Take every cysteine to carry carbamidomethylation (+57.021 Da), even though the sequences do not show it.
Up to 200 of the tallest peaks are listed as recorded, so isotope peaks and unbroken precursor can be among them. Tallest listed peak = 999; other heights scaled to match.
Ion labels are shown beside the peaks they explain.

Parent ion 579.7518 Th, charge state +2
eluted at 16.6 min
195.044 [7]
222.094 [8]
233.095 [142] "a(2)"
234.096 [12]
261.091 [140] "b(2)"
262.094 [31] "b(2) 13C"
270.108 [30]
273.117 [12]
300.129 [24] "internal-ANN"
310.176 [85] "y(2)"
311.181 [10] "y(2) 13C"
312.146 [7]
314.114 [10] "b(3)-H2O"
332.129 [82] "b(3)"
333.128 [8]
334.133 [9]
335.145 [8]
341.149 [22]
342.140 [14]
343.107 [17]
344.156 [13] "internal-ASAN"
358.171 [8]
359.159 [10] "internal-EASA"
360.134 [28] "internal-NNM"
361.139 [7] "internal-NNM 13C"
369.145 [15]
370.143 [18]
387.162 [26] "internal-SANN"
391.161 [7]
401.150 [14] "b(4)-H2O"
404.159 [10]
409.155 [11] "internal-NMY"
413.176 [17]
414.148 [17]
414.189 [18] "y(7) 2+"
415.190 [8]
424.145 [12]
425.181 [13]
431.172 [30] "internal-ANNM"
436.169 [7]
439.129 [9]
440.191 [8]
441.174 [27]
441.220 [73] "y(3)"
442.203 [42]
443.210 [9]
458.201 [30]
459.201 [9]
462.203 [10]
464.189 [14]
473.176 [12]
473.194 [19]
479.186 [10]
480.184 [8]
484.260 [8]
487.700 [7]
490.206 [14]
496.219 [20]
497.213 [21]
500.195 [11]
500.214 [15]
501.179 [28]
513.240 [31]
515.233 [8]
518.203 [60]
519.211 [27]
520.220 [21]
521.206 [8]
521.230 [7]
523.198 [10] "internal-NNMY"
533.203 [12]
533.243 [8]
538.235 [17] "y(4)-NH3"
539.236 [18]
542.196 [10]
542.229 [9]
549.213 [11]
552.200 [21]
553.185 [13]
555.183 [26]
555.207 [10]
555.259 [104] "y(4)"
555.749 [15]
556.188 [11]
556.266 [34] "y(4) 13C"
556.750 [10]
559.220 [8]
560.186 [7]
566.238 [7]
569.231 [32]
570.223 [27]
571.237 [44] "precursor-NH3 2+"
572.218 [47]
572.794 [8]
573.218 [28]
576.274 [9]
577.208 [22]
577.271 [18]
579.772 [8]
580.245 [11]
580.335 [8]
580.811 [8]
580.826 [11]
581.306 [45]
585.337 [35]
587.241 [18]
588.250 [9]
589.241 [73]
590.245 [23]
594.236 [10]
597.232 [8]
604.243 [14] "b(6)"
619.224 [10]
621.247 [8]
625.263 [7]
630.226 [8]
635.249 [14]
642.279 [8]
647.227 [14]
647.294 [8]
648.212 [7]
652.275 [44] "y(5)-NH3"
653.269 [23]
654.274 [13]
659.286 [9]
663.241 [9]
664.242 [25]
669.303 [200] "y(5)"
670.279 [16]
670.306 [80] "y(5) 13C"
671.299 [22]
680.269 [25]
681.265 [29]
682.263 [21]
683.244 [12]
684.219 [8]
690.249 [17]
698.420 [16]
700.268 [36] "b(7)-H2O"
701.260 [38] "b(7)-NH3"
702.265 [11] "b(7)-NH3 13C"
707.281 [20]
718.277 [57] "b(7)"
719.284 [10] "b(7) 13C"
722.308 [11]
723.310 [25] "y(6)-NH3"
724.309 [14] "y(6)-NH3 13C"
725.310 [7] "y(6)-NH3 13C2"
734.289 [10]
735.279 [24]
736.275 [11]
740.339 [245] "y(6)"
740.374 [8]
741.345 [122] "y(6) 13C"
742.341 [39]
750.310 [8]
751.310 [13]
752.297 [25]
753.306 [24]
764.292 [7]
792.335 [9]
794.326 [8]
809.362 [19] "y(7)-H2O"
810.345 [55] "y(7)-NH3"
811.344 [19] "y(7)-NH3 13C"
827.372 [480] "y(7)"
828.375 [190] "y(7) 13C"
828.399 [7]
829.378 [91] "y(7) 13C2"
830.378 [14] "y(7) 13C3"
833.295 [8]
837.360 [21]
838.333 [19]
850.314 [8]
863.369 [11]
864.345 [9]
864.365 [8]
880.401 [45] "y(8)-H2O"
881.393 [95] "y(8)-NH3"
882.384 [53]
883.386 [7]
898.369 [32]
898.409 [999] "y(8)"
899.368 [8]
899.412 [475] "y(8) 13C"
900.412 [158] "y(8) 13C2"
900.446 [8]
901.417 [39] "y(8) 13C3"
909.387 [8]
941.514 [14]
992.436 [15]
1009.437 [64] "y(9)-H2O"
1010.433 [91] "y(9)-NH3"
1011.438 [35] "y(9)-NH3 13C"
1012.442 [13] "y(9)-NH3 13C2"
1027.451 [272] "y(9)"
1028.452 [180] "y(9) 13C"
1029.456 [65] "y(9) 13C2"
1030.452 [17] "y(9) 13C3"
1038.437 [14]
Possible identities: {"MEASANNMYK": "high, 99%"}
Chemical formula: C47H75N13O17S2; Calculated mass: 1157.4845 Da; Share of listed intensity explained: 70%; Bonds covered: 8 of 9; Measured neutral mass: 1157.489 Da; Residues whose order the peaks leave open: Y9-K10

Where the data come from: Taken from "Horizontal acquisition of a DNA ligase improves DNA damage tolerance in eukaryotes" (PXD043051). The sample derives from Adineta vaga. Experimental condition: material: whole animal soluble protein extract. Proteolysis was carried out with trypsin. Source instrument: timsTOF Pro.